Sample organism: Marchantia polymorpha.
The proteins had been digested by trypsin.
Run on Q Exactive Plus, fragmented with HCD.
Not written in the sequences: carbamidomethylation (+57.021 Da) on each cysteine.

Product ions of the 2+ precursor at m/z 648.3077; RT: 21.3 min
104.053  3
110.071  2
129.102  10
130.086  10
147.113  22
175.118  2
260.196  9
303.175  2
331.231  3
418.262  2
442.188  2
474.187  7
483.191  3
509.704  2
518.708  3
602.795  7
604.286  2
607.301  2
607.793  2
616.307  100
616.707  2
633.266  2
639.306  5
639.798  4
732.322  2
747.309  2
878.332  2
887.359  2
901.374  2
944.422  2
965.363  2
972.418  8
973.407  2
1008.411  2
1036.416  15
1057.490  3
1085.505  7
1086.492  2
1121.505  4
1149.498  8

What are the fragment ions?
616.307: prec-CH4SO++
147.113: y1+
1036.416: b10+
129.102: y1-H2O+
130.086: y1-NH3+
260.196: y2+
972.418: b10-CH4SO+
1149.498: b11+
1085.505: b11-CH4SO+
474.187: b9-H2O++
639.306: prec-H2O++
1121.505: a11+
639.798: prec-NH3++
104.053: immonium M
483.191: b9++
518.708: b10++
331.231: y3+
604.286: y11-NH3++
965.363: b9+
418.262: y4+
509.704: b10-H2O++
633.266: b5+
878.332: b8+
747.309: b7+
901.374: b9-CH4SO+

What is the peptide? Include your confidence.
AM[+15.9949]REEGGMSAIK [98%]